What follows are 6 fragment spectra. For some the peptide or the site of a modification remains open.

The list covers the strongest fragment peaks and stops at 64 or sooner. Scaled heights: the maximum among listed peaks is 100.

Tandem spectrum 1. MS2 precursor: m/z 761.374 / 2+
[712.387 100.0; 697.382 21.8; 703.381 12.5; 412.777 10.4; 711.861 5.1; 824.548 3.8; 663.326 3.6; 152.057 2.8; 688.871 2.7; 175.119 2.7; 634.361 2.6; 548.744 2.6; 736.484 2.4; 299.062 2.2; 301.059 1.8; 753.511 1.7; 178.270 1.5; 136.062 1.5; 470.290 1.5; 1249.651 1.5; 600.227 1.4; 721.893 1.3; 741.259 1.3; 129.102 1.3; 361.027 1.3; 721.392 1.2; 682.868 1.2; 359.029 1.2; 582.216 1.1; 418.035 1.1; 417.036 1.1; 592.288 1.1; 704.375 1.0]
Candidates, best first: no confident match

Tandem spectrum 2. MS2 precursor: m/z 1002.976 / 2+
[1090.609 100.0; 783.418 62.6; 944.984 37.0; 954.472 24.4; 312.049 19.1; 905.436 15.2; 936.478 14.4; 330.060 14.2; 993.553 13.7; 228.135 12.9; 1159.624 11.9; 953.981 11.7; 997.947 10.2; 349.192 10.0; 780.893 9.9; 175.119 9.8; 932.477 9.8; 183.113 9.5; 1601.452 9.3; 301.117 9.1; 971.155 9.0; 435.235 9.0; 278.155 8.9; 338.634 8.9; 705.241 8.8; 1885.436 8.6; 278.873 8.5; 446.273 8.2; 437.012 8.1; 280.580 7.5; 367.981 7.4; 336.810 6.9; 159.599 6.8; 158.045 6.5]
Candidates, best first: unidentified

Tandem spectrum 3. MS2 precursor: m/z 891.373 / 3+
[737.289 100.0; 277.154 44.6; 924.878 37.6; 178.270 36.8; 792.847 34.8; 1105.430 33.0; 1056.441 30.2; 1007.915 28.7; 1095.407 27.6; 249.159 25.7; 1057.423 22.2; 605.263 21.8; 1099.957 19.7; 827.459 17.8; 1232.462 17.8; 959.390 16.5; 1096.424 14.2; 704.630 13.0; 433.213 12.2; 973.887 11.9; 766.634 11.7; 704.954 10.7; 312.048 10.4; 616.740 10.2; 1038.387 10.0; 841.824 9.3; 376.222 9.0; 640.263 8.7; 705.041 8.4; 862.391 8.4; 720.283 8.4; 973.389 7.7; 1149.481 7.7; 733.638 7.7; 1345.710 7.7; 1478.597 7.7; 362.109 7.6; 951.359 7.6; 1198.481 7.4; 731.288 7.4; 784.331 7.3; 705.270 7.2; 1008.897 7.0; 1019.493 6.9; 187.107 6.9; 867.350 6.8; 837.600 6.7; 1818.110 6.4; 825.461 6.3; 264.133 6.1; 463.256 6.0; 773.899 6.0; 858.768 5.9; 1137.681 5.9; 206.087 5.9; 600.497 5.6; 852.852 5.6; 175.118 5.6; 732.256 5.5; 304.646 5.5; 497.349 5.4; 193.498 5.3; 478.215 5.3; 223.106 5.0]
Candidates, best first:
1. IYVSPPS(+79.97)PTGDFVHGSC(+57.02)ADGDNGSR, good
Calculated mass: 2671.1010 Da
Peaks accounted for:
[737.289 100.0 "none"; 277.154 44.6 "b2"; 924.878 37.6 "y18++"; 178.270 36.8 "none"; 792.847 34.8 "none"; 1105.430 33.0 "y21++"; 1056.441 30.2 "y21-H3PO4++"; 1007.915 28.7 "y20-H3PO4++"; 1095.407 27.6 "y11"; 249.159 25.7 "a2"; 1057.423 22.2 "none"; 605.263 21.8 "y6"; 1099.957 19.7 "y22-H3PO4++"; 827.459 17.8 "none"; 1232.462 17.8 "y12"; 959.390 16.5 "y19-H3PO4++"; 1096.424 14.2 "y21-H2O++"; 704.630 13.0 "none"; 433.213 12.2 "y4"; 973.887 11.9 "none"; 766.634 11.7 "none"; 704.954 10.7 "none"; 312.048 10.4 "none"; 616.740 10.2 "y12++"; 1038.387 10.0 "y10"; 841.824 9.3 "none"; 376.222 9.0 "b3"; 640.263 8.7 "none"; 705.041 8.4 "none"; 862.391 8.4 "none"; 720.283 8.4 "y7"; 973.389 7.7 "none"; 1149.481 7.7 "y23-H3PO4++"; 733.638 7.7 "none"; 1345.710 7.7 "none"; 1478.597 7.7 "y14"; 362.109 7.6 "internal-PPS(+79.97)"; 951.359 7.6 "y9"; 1198.481 7.4 "y23++"; 731.288 7.4 "y14-NH3++"; 784.331 7.3 "none"; 705.270 7.2 "none"; 1008.897 7.0 "none"; 1019.493 6.9 "none"; 187.107 6.9 "internal-VS"; 867.350 6.8 "y17-H2O++"; 837.600 6.7 "none"; 1818.110 6.4 "none"; 825.461 6.3 "none"; 264.133 6.1 "none"; 463.256 6.0 "b4"; 773.899 6.0 "none"; 858.768 5.9 "none"; 1137.681 5.9 "none"; 206.087 5.9 "none"; 600.497 5.6 "none"; 852.852 5.6 "none"; 175.118 5.6 "y1"; 732.256 5.5 "none"; 304.646 5.5 "none"; 497.349 5.4 "none"; 193.498 5.3 "none"; 478.215 5.3 "none"; 223.106 5.0 "none"]

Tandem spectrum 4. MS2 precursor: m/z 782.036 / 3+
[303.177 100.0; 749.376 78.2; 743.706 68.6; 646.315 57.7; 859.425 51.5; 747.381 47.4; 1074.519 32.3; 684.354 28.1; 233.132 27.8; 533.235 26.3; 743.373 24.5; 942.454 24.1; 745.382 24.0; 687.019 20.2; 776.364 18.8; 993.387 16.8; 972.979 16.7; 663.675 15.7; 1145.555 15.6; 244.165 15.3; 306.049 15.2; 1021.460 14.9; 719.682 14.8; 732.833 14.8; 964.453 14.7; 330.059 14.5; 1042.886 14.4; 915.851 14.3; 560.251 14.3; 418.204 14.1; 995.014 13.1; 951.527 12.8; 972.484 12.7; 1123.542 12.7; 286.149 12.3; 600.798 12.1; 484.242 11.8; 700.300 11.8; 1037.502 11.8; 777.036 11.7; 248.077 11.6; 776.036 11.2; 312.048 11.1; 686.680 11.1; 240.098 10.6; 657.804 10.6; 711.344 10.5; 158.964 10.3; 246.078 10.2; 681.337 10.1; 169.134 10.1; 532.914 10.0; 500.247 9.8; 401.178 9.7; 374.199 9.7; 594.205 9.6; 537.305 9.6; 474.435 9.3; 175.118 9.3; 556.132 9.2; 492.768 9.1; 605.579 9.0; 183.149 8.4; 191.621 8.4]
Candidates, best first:
1. TSS(+79.97)PVRTDKFASQNVIDDQR, tentative
2. T(+79.97)SSPVRTDKFASQNVIDDQR, speculative
3. TS(+79.97)SPVRTDKFASQNVIDDQR, speculative
Peaks accounted for, taking the likeliest candidate:
[303.177 100.0 "y2"; 749.376 78.2 "precursor-H3PO4+++"; 743.706 68.6 "none"; 646.315 57.7 "y5"; 859.425 51.5 "y7"; 747.381 47.4 "none"; 1074.519 32.3 "y9"; 684.354 28.1 "none"; 233.132 27.8 "none"; 533.235 26.3 "y4"; 743.373 24.5 "none"; 942.454 24.1 "none"; 745.382 24.0 "y6"; 687.019 20.2 "none"; 776.364 18.8 "precursor-NH3+++"; 993.387 16.8 "none"; 972.979 16.7 "b18-H3PO4++ isotope"; 663.675 15.7 "y17+++"; 1145.555 15.6 "y10"; 244.165 15.3 "none"; 306.049 15.2 "none"; 1021.460 14.9 "b18++"; 719.682 14.8 "none"; 732.833 14.8 "none"; 964.453 14.7 "none"; 330.059 14.5 "none"; 1042.886 14.4 "none"; 915.851 14.3 "none"; 560.251 14.3 "none"; 418.204 14.1 "y3"; 995.014 13.1 "y17++"; 951.527 12.8 "none"; 972.484 12.7 "b18-H3PO4++"; 1123.542 12.7 "none"; 286.149 12.3 "y2-NH3"; 600.798 12.1 "none"; 484.242 11.8 "none"; 700.300 11.8 "none"; 1037.502 11.8 "none"; 777.036 11.7 "none"; 248.077 11.6 "none"; 776.036 11.2 "precursor-H2O+++"; 312.048 11.1 "none"; 686.680 11.1 "none"; 240.098 10.6 "none"; 657.804 10.6 "none"; 711.344 10.5 "none"; 158.964 10.3 "none"; 246.078 10.2 "none"; 681.337 10.1 "none"; 169.134 10.1 "none"; 532.914 10.0 "none"; 500.247 9.8 "none"; 401.178 9.7 "y3-NH3"; 374.199 9.7 "none"; 594.205 9.6 "none"; 537.305 9.6 "none"; 474.435 9.3 "none"; 175.118 9.3 "y1"; 556.132 9.2 "none"; 492.768 9.1 "none"; 605.579 9.0 "none"; 183.149 8.4 "none"; 191.621 8.4 "none"]

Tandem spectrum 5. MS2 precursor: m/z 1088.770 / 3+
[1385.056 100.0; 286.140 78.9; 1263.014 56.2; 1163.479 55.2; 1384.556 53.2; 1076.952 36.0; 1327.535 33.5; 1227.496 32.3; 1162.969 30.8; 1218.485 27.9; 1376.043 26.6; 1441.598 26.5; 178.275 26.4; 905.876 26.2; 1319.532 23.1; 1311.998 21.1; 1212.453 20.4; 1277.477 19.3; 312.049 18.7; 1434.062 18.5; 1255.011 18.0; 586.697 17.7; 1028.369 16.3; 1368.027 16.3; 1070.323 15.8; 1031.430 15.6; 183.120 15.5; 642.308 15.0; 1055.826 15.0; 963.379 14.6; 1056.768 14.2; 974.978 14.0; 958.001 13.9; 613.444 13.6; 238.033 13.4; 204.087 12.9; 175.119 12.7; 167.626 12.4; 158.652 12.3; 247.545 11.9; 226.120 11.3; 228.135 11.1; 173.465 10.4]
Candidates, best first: no peptide assigned

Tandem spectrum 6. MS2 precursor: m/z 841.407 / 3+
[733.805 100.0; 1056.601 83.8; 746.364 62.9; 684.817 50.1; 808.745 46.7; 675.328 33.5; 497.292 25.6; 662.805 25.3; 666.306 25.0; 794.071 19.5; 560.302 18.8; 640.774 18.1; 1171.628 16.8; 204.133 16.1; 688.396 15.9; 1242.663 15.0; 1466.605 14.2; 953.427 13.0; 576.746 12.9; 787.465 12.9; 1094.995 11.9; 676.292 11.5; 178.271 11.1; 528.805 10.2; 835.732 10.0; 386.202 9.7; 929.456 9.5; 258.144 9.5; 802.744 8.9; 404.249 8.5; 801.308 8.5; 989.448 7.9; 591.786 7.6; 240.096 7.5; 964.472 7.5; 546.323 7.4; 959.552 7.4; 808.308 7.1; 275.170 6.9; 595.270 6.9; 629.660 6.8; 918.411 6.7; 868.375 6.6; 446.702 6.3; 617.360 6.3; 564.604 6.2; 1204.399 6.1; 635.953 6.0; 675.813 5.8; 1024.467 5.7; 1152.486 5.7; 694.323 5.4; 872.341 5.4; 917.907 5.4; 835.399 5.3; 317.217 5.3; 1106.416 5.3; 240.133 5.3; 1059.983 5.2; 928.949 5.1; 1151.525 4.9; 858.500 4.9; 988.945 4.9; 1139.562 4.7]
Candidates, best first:
1. RRT(+79.97)TAPEMEQADPTAVAAAASIGK, fair
2. RRTT(+79.97)APEMEQADPTAVAAAASIGK, speculative
Peaks accounted for, taking the likeliest candidate:
[733.805 100.0 "b12++"; 1056.601 83.8 "y12"; 746.364 62.9 "none"; 684.817 50.1 "b12-H3PO4++"; 808.745 46.7 "precursor-H3PO4+++"; 675.328 33.5 "none"; 497.292 25.6 "b4-H3PO4"; 662.805 25.3 "none"; 666.306 25.0 "b5"; 794.071 19.5 "none"; 560.302 18.8 "none"; 640.774 18.1 "b10++"; 1171.628 16.8 "y13"; 204.133 16.1 "y2"; 688.396 15.9 "y8"; 1242.663 15.0 "y14"; 1466.605 14.2 "b12"; 953.427 13.0 "b17++"; 576.746 12.9 "b9++"; 787.465 12.9 "y9"; 1094.995 11.9 "none"; 676.292 11.5 "b11++"; 178.271 11.1 "none"; 528.805 10.2 "y12++"; 835.732 10.0 "precursor-NH3+++"; 386.202 9.7 "none"; 929.456 9.5 "y19++ isotope"; 258.144 9.5 "internal-SIG"; 802.744 8.9 "none"; 404.249 8.5 "y4"; 801.308 8.5 "none"; 989.448 7.9 "b18++ isotope"; 591.786 7.6 "b10-H3PO4++"; 240.096 7.5 "none"; 964.472 7.5 "y20++"; 546.323 7.4 "y6"; 959.552 7.4 "y11"; 808.308 7.1 "none"; 275.170 6.9 "none"; 595.270 6.9 "b4"; 629.660 6.8 "none"; 918.411 6.7 "b16++ isotope"; 868.375 6.6 "b15++"; 446.702 6.3 "b7++"; 617.360 6.3 "y7"; 564.604 6.2 "none"; 1204.399 6.1 "none"; 635.953 6.0 "none"; 675.813 5.8 "none"; 1024.467 5.7 "b19++"; 1152.486 5.7 "b9"; 694.323 5.4 "none"; 872.341 5.4 "none"; 917.907 5.4 "b16++"; 835.399 5.3 "precursor-H2O+++"; 317.217 5.3 "y3"; 1106.416 5.3 "none"; 240.133 5.3 "internal-SIG-H2O"; 1059.983 5.2 "b20++"; 928.949 5.1 "y19++"; 1151.525 4.9 "b22-NH3++"; 858.500 4.9 "y10"; 988.945 4.9 "b18++"; 1139.562 4.7 "b23-H3PO4++"]

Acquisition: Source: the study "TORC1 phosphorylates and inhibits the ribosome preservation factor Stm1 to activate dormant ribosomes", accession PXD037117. Species listed for the study: Saccharomyces cerevisiae and Homo sapiens. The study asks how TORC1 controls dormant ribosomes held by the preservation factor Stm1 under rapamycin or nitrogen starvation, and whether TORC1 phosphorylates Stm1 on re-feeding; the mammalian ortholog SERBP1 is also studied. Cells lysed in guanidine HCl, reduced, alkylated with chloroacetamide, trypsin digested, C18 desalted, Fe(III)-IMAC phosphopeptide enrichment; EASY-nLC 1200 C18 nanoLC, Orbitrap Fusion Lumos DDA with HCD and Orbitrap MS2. Spectra were acquired on Orbitrap Fusion Lumos.